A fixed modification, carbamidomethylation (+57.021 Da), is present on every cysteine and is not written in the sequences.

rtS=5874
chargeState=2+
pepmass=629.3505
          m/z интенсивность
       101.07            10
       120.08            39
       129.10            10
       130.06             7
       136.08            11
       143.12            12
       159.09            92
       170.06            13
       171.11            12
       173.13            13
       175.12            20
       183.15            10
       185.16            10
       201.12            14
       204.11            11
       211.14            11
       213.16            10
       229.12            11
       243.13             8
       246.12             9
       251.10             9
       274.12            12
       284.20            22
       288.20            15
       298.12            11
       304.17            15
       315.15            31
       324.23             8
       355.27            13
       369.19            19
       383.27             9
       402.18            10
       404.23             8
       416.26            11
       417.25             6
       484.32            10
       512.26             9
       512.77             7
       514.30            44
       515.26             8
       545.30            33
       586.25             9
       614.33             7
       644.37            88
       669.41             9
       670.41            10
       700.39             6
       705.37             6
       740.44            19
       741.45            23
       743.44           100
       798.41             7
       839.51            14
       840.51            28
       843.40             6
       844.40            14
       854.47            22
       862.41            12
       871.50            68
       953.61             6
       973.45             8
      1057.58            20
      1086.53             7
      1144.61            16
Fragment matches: 175.12 (y1), 288.20 (y2), 416.26 (y3), 545.30 (y4), 644.37 (y5), 743.44 (y6), 871.50 (y7), 1057.58 (y8), 1144.61 (y9), 201.12 (b2), 515.26 (b4), 614.33 (b5), 854.47 (y7-17), 369.19 (b3-18), 173.13 (a2), 229.12 (int VE), 246.12 (int SW-28), 274.12 (int SW), 315.15 (int WQ), 402.18 (int SWQ), 101.07 (imm. Q), 159.09 (imm. W)
Assignment: LSWQVVEQLR
Conf.: 0.99
PTMs: none | Calculated mass: 1256.6877 Da | Error: -1.0 ppm | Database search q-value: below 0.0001
Apparently also in the isolation window: VGFIVANAPVIR, 2+, precursor 628.38. Ions: 304.17 (b3), 417.25 (b4), 484.32 (y4), 669.41 (y6), 740.44 (y7), 839.51 (y8)

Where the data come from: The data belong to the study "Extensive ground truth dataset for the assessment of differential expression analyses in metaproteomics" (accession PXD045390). The enzyme used for digestion was trypsin. Instrument and fragmentation method: Orbitrap Exploris 480, HCD.